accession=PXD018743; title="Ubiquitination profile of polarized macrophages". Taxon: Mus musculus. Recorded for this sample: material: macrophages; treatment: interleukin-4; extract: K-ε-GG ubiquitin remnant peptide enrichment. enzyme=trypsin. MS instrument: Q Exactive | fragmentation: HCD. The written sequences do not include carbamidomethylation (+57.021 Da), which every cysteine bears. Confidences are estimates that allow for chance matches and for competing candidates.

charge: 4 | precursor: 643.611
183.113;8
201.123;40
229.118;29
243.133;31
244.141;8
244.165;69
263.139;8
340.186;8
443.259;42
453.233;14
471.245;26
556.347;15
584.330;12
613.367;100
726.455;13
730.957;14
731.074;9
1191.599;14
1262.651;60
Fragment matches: a2 (201.123) | b2 (229.118) | internal IE (243.133) | y2 (244.165) | internal ELP (340.186) | y4 (443.259) | b4-18 (453.233) | b4 (471.245) | y5 (556.347) | b5 (584.330) | y6 (613.367) | y7 (726.455)
Sequence: EVIELPVK[+114.0429]HPELFEALGIAQPK
Estimated confidence: highly likely
PTMs: a diglycine remnant of ubiquitin on K8 | Calculated monoisotopic mass: 2570.4108 Da | From protein: 26S proteasome regulatory subunit 8 (Psmc5, P62196) | Protein positions: 163-184 | Species: Mus musculus | Neutral mass: 2570.415 Da